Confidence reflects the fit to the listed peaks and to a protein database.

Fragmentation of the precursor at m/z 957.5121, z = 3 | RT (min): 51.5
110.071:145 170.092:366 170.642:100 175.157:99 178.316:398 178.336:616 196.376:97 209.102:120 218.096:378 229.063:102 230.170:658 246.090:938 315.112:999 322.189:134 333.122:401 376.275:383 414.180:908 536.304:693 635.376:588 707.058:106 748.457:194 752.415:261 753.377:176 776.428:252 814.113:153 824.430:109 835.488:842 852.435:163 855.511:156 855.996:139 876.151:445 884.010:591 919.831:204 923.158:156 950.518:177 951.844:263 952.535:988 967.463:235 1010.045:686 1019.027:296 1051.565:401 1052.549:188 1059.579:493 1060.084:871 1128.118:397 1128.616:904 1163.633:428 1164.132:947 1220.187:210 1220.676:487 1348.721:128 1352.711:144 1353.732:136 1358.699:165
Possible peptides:
* NMSVIAHVDHGK[+229.1629]STLTDSLVC[+57.0215]K[+229.1629] (prob. 0.99)
Modifications: a TMT 6/10/11-plex tag on K12, carbamidomethylation on C21 and a TMT 6/10/11-plex tag on K22 | Intensity explained: 75% | Bond coverage: 17 of 21 | Protein: Elongation factor 2 (EEF2, P13639) | Protein positions: 21-42 | Species: Homo sapiens | Measured neutral mass: 2869.514 Da | Residues whose order the peaks leave open: N1-M2, G11-K12, S13-L15
Assigned peaks: 315.11 b3-H2O, 952.54 y13^2, 1164.13 y17^2+i, 246.09 b2, 414.18 b4-H2O, 1128.62 y16^2+i, 1060.08 y15^2+i, 835.49 y5, 536.30 y2, 1010.05 y14^2, 230.17 cleaved tag, 884.01 y12^2, 635.38 y3, 1059.58 y15^2, 1163.63 y17^2, 333.12 b3, 1051.57 y7, 1128.12 y16^2, 376.28 y1, 218.10 a2, 951.84 precursor-NH3^3, 967.46 b9, 1220.19 y18^2, 748.46 y4, 950.52 y6, 753.38 b7, 852.44 b8, 110.07 H immonium, 1352.71 y10, 322.19 internal-IAH, 209.10 internal-AH, 229.06 b2-NH3

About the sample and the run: Source organism: Homo sapiens. The sample: material: cultured cells. Cleaved with trypsin. Which instrument and fragmentation? Orbitrap Fusion Lumos and HCD.